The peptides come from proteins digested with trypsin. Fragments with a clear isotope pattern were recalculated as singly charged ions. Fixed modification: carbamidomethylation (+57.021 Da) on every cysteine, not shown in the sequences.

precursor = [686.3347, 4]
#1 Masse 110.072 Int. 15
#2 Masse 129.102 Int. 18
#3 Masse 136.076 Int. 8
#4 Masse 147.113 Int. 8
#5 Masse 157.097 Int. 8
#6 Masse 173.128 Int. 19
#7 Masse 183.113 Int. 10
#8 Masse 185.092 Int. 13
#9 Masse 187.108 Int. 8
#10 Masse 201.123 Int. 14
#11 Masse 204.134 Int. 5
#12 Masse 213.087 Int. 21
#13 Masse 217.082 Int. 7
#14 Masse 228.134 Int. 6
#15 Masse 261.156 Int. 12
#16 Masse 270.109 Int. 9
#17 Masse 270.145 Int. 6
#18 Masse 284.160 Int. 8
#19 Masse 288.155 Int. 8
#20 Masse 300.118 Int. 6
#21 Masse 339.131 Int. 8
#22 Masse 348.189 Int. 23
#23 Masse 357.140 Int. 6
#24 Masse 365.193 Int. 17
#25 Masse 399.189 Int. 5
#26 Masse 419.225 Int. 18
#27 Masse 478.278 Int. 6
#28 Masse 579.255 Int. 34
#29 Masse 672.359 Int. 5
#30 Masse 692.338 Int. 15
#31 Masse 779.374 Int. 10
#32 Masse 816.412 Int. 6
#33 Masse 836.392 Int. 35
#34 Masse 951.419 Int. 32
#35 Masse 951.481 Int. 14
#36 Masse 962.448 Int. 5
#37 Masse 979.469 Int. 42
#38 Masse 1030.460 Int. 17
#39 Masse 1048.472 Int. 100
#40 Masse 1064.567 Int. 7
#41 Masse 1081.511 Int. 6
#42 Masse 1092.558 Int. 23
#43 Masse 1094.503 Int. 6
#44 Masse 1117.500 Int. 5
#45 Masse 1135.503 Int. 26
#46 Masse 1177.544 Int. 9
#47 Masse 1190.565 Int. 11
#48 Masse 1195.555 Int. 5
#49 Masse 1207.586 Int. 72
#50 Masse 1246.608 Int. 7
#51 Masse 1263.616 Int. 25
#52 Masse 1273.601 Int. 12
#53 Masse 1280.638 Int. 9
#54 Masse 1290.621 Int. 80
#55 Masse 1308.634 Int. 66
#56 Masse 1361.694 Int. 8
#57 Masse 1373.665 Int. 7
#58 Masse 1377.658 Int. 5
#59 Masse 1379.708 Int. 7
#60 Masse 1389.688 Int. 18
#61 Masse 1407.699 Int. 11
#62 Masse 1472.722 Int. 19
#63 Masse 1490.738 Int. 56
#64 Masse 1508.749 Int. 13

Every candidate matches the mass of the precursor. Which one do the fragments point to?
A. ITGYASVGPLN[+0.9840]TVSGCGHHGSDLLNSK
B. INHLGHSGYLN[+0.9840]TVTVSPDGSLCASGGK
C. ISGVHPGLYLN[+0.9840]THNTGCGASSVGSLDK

B fits best.

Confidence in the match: almost certain, 98%
Ions assigned:
147.113	y(1) +K
204.134	y(2) +G
261.156	y(3) +G
348.189	y(4) +S
419.225	y(5) +A
579.255	y(6) +C
692.338	y(7) +L
779.374	y(8) +S
836.392	y(9) +G
951.419	y(10) +D
1048.472	y(11) +P
1135.503	y(12) +S
228.134	b(2) +IN
365.193	b(3) +H
478.278	b(4) +L
672.359	b(6) +GH
816.412	b(8) +SG
979.469	b(9) +Y
1092.558	b(10) +L
1207.586	b(11) +N[+0.9840]
1308.634	b(12) +T
1407.699	b(13) +V
1508.749	b(14) +T
129.102	y(1)-H2O
187.108	y(2)-NH3
1030.460	y(11)-H2O
1117.500	y(12)-H2O
962.448	b(9)-NH3
1190.565	b(11)-NH3
1290.621	b(12)-H2O
1389.688	b(13)-H2O
1490.738	b(14)-H2O
951.481	a(9)
1064.567	a(10)
1280.638	a(12)
1379.708	a(13)
157.097	int SP-CO
173.128	int TV-CO
183.113	int TV-H2O
185.092	int SP
201.123	int TV
213.087	int PD
217.082	int N[+0.9840]T
270.109	int PDG
270.145	int TVS-H2O
284.160	int VSP
288.155	int TVS
300.118	int SPD
357.140	int SPDG
399.189	int VSPD
110.072	immonium H
136.076	immonium Y